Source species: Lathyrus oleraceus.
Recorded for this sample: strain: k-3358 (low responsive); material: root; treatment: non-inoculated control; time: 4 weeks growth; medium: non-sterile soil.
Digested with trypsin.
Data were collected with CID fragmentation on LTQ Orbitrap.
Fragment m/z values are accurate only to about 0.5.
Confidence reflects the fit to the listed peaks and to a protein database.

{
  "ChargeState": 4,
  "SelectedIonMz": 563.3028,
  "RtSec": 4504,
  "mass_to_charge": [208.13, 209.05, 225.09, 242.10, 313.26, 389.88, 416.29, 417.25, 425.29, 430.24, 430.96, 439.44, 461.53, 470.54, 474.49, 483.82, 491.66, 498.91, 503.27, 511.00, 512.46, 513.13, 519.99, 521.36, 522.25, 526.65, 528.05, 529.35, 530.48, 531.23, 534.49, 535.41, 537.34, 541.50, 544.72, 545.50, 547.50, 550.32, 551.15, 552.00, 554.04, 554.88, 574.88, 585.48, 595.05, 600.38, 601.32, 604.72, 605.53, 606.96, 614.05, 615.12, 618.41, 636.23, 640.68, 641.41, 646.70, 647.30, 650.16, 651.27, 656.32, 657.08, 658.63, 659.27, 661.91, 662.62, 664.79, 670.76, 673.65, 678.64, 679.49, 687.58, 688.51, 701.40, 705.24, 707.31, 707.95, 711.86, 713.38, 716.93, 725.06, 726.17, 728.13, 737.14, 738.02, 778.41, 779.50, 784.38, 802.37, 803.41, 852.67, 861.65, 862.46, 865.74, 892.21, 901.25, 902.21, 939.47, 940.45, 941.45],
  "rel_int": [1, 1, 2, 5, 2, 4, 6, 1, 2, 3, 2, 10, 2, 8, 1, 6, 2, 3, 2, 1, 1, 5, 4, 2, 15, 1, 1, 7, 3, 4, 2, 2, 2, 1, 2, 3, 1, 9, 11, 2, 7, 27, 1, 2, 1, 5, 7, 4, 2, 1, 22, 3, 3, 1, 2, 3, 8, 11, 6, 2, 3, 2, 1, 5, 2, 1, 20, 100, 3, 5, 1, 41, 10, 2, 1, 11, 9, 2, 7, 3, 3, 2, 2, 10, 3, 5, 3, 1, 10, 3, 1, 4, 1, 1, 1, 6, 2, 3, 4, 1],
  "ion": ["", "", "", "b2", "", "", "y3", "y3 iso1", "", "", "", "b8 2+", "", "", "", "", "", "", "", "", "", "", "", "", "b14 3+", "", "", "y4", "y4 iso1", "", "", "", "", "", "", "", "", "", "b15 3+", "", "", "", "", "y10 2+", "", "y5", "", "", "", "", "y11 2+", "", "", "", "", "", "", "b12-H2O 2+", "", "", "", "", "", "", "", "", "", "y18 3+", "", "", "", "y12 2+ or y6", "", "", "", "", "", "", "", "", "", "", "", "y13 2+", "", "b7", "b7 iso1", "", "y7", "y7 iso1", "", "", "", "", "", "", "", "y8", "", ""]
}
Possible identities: {"LQAHAEKVFGMVHDSAIQLR": "almost certain, 99%"}
Modified residues: none
Bonds covered: 11 of 19
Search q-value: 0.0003
Observed mass: 2249.182 Da
Order taken from the database: L1-Q2, A3-K7, M11-V12, Q18-R20